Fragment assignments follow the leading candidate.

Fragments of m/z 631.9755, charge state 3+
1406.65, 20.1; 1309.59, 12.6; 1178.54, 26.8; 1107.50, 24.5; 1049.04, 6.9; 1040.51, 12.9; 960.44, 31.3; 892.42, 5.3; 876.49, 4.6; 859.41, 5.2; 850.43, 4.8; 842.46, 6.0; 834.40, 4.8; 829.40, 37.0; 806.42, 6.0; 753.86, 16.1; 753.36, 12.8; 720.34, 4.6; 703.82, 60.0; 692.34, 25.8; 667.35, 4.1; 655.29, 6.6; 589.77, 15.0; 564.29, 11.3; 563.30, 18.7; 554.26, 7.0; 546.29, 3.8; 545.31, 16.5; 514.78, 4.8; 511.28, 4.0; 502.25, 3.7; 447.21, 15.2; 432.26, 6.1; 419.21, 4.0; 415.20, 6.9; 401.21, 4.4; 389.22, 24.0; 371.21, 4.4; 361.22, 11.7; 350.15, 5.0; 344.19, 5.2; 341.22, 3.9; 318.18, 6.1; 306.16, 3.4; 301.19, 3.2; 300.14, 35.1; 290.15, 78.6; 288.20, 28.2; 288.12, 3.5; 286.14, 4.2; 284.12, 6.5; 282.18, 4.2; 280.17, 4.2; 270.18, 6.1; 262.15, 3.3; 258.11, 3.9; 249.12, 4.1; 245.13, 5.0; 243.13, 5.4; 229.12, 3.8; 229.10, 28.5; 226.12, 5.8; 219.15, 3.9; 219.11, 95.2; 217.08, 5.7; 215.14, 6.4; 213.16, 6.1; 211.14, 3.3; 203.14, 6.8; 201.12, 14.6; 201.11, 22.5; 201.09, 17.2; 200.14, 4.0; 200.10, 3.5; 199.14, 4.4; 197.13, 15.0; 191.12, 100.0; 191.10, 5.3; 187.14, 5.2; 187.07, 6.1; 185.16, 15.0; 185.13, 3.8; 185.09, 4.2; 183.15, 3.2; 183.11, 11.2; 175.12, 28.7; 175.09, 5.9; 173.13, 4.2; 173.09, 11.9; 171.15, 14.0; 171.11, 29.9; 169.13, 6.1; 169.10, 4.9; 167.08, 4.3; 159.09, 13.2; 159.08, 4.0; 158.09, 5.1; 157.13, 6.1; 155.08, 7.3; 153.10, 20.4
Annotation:
175.12 → y_1
262.15 → y_2
432.26 → y_4
563.30 → y_5
692.34 → y_6
829.40 → y_7
415.20 → y_7^2
960.44 → y_8
1107.50 → y_9
554.26 → y_9^2
1178.54 → y_10
589.77 → y_10^2
1309.59 → y_11
655.29 → y_11^2
1406.65 → y_12
703.82 → y_12^2
753.36 → y_13^2
219.11 → b_2
290.15 → b_3
389.22 → b_4
158.09 → y_1-NH3
245.13 → y_2-NH3
201.11 → b_2-H2O
371.21 → b_4-H2O
191.12 → a_2
361.22 → a_4
169.13 → VP-CO internal
171.11 → AV internal
171.15 → VV-CO internal
173.13 → LS-CO internal
183.11 → LS-H2O internal
197.13 → VP internal
199.14 → VV internal
201.12 → LS internal
229.10 → PM internal
270.18 → AVV internal
300.14 → PMA internal
318.18 → FAV internal
350.15 → MAF internal
447.21 → PMAF internal
753.86 → y_13^2 iso1
What it could be:
* AFAVVPMAFMHEMGLSR | secure
Protein: Acetyl-CoA C-acetyltransferase (SPO3408, Q5LN04) | Organism: Ruegeria pomeroyi | Residues whose order the peaks leave open: A1-F2, G14-L15

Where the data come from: Organisms in this study: Alteromonas macleodii and Ruegeria pomeroyi DSS-3. Enzymatic digestion was performed using trypsin. The data come from Orbitrap Fusion.